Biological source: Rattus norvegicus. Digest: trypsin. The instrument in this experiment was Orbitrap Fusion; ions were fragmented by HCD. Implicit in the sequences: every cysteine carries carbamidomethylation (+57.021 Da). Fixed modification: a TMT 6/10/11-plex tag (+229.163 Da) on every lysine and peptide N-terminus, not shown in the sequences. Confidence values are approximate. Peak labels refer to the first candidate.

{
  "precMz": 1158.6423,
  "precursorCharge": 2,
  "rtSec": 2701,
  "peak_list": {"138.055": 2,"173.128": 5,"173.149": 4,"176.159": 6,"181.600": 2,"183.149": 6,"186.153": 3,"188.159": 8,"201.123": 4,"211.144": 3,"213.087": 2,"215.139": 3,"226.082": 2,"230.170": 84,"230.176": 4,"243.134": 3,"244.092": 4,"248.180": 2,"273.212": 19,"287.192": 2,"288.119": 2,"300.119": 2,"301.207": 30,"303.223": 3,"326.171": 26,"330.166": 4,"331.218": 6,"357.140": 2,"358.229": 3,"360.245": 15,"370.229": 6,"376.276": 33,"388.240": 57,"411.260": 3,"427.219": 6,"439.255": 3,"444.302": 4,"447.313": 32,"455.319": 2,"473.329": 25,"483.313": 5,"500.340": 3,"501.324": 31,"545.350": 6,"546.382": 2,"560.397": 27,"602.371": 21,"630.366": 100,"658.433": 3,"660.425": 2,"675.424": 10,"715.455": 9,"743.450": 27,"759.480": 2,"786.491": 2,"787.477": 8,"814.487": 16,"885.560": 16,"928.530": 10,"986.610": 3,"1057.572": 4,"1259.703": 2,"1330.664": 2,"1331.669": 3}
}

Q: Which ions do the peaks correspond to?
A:
m/z 376.276: y1 +K
m/z 447.313: y2 +A
m/z 560.397: y3 +I
m/z 675.424: y4 +D
m/z 885.560: y6 +PL
m/z 986.610: y7 +T
m/z 1259.703: y10 +SGE
m/z 301.207: b1 +A
m/z 388.240: b2 +S
m/z 501.324: b3 +I
m/z 630.366: b4 +E
m/z 743.450: b5 +I
m/z 814.487: b6 +A
m/z 928.530: b7 +N
m/z 1057.572: b8 +E
m/z 1330.664: b11 +SGE
m/z 370.229: b2-H2O
m/z 483.313: b3-H2O
m/z 273.212: a1
m/z 360.245: a2
m/z 473.329: a3
m/z 602.371: a4
m/z 715.455: a5
m/z 786.491: a6
m/z 173.128: int. SI-CO
m/z 183.149: int. PL-CO
m/z 201.123: int. SI
m/z 211.144: int. PL
m/z 215.139: int. IE-CO
m/z 226.082: int. NE-H2O
m/z 243.134: int. IE
m/z 244.092: int. NE
m/z 288.119: int. GET
m/z 326.171: int. PLD
m/z 330.166: int. SIE
m/z 427.219: int. TPLD
m/z 439.255: int. PLDI
m/z 230.170: tag ion
m/z 1331.669: b11 isotope

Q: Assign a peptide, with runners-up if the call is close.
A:
  ASIEIANESGETPLDIAK	high

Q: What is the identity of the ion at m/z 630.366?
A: At m/z 630.366 the ion is b4, which denotes the first 4 residues (ASIE), charge 1+.

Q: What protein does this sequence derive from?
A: ArfGAP with SH3 domain, ankyrin repeat and PH domain 2 (Asap2, A0A8I6GLF1), residues 648 to 665.

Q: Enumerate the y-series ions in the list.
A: y1, y2, y3, y4, y6, y7 and y10.

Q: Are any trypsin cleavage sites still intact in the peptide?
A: Missed sites: 0.